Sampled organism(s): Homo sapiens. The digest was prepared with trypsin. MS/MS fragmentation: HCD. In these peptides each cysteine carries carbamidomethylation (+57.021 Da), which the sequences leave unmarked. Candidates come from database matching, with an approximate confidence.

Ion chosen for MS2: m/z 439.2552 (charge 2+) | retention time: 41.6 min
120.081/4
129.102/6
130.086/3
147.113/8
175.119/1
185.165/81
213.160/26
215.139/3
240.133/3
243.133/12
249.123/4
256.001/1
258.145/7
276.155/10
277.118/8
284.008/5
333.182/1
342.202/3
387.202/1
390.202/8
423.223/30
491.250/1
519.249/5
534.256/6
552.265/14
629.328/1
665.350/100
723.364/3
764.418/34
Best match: IVLEFEK
Estimated probability: 0.99
Could also be: none
Modifications: none
Molecular formula: C42H68N8O12
Monoisotopic mass: 876.4957 Da
Precursor mass error: +0.2 ppm
Intensity explained: 96%
Backbone bonds with an ion: 6 of 6
Protein's organism: Homo sapiens
Ions assigned: 120.081 imm(F), 129.102 y1-H2O, 130.086 y1-NH3, 147.113 y1, 185.165 a2, 213.160 b2, 215.139 LE-CO internal, 243.133 LE internal, 249.123 EF-CO internal, 258.145 y2-H2O, 276.155 y2, 277.118 EF internal, 333.182 y5++, 342.202 VLE internal, 390.202 LEF internal, 423.223 y3, 519.249 LEFE internal, 534.256 y4-H2O, 552.265 y4, 665.350 y5, 764.418 y6